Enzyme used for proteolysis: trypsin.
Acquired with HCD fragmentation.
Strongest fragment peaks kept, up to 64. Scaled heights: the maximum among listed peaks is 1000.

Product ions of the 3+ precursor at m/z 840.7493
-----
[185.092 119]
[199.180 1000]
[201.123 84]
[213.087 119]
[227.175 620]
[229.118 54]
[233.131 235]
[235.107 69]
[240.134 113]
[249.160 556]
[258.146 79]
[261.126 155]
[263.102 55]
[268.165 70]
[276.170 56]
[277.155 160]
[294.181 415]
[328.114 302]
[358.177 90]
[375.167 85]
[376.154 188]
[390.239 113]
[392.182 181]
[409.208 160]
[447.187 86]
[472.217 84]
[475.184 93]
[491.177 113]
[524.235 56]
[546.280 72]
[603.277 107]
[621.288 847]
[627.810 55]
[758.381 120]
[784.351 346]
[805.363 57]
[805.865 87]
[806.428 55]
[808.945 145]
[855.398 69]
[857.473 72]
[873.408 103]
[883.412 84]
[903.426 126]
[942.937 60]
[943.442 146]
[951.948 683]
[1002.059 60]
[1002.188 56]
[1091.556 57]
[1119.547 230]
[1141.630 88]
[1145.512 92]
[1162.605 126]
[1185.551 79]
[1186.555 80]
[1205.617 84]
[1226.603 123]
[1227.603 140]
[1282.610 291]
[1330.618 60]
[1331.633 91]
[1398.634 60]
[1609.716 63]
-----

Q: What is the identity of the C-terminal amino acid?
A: Lysine (K)

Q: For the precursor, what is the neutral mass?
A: It is 2519.226 Da, since (m/z − 1.00728) × 3 gives that value.

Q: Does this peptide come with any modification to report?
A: The answer is no.

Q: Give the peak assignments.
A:
294.181 → y2 +FK
409.208 → y3 +D
524.235 → y4 +D
621.288 → y5 +P
784.351 → y6 +Y
883.412 → y7 +V
1145.512 → y9 +DF
903.426 → y15++
951.948 → y16++ +P
227.175 → b2 +LI
390.239 → b3 +Y
276.170 → y2-H2O
277.155 → y2-NH3
392.182 → y3-NH3
603.277 → y5-H2O
942.937 → y16-H2O++
943.442 → y16-NH3++
199.180 → a2
185.092 → int. DP-CO
201.123 → int. ID-CO
213.087 → int. DP
229.118 → int. ID
233.131 → int. PY-CO
235.107 → int. DF-CO
261.126 → int. PY
263.102 → int. DF
328.114 → int. PDD
358.177 → int. PPY
375.167 → int. PYN
472.217 → int. PPYN
475.184 → int. PDDF
491.177 → int. YPDD

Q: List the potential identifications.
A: LIYIDPPYNTGKDFVYPDDFK
Posterior probability: 99%

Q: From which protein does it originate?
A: site-specific DNA-methyltransferase (adenine-specific) (mod, Q8KDY6), residues 123 to 143.

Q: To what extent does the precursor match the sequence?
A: Theory gives m/z 840.7493; the error is then 0.0 ppm.